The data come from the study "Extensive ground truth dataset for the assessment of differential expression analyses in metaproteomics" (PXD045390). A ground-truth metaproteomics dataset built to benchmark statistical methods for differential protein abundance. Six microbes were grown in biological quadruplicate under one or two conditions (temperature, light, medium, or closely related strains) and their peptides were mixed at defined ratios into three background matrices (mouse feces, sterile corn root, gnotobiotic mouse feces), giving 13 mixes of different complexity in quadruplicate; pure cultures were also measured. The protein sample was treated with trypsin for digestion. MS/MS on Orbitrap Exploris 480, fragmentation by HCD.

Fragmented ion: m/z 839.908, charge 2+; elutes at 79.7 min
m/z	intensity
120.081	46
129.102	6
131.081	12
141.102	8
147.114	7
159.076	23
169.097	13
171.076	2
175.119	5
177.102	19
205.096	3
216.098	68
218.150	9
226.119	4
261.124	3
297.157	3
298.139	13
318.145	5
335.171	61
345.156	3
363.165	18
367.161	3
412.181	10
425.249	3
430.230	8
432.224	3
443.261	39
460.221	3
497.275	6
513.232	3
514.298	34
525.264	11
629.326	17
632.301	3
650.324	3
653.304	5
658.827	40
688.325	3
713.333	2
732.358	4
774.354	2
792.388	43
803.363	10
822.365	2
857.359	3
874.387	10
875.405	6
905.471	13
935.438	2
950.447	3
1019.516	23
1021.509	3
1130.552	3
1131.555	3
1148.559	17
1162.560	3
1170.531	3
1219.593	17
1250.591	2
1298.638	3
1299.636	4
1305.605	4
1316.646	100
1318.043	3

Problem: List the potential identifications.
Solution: SAGFPAENIYDAPQAK (99%)

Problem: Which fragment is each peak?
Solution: 1316.646 -> y12+, 216.098 -> b3+, 335.171 -> a4+, 120.081 -> imm. F, 792.388 -> y7+, 658.827 -> y12++, 443.261 -> y4+, 514.298 -> y5+, 159.076 -> b2+, 1019.516 -> y9+, 177.102 -> int GF-CO, 363.165 -> b4+, 1219.593 -> y11+, 629.326 -> y6+, 1148.559 -> y10+, 298.139 -> int PAE, 905.471 -> y8+, 169.097 -> int PA, 131.081 -> a2+, 525.264 -> int PAENI, 412.181 -> int PAEN, 218.150 -> y2+, 141.102 -> int PA-CO, 147.114 -> y1+, 497.275 -> y5-NH3+, 129.102 -> y1-H2O+, 732.358 -> y13++, 226.119 -> int PQ, 1299.636 -> y12-H2O+ iso1, 345.156 -> b4-H2O+, 432.224 -> a5+, 688.325 -> int PAENIY, 1298.638 -> y12-H2O+, 1131.555 -> y10-H2O+ iso1, 297.157 -> int APQ, 425.249 -> y4-H2O+, 460.221 -> b5+, 205.096 -> int GF, 1130.552 -> y10-H2O+

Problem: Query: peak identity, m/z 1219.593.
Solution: m/z: 1219.593 | Ion: y11+ | Description: the last 11 residues (AENIYDAPQAK), charge 1+